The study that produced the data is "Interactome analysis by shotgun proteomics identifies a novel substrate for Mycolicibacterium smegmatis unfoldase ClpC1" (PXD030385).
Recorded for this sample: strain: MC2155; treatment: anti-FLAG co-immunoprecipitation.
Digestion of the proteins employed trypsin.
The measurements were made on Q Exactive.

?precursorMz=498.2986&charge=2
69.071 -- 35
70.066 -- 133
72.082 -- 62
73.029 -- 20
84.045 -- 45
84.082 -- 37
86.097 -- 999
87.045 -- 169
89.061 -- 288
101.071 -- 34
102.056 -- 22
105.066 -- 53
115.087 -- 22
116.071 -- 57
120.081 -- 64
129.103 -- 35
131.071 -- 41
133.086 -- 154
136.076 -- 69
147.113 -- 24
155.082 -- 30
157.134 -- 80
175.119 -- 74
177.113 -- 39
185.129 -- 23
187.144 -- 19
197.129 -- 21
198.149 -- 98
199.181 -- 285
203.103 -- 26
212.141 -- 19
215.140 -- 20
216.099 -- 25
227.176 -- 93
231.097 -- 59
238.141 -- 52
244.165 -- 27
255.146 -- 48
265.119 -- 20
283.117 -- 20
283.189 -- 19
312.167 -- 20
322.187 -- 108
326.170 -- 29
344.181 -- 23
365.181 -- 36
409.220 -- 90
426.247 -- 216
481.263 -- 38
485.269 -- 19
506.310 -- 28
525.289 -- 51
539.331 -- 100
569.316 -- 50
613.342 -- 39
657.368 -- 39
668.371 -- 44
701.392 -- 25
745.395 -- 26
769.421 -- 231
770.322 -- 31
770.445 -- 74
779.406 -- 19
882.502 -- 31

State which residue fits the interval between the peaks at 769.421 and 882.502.
A residue mass of 113.084, that of leucine or isoleucine (L/I), matches the observed gap of 113.081.

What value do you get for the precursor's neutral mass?
994.583 Da, from (m/z − 1.00728) × 2.

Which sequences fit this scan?
#1 ILTEIPGPR [confident, 99%]

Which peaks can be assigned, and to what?
y(1) (175.119) | y(4) (426.247) | y(5) (539.331) | y(6) (668.371) | y(7) (769.421) | y(8) (882.502) | b(2) (227.176) | y(2)-NH3 (255.146) | y(3)-NH3 (312.167) | y(4)-NH3 (409.220) | a(2) (199.181) | internal PG (155.082) | internal LT-CO (187.144) | internal LT-H2O (197.129) | internal TE-CO (203.103) | internal LT (215.140) | internal TE (231.097) | internal LTE-H2O (326.170) | internal LTE (344.181) | immonium P (70.066) | immonium E-H2O (84.045) | immonium L/I (86.097) | immonium E (102.056)

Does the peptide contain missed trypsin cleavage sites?
No, none.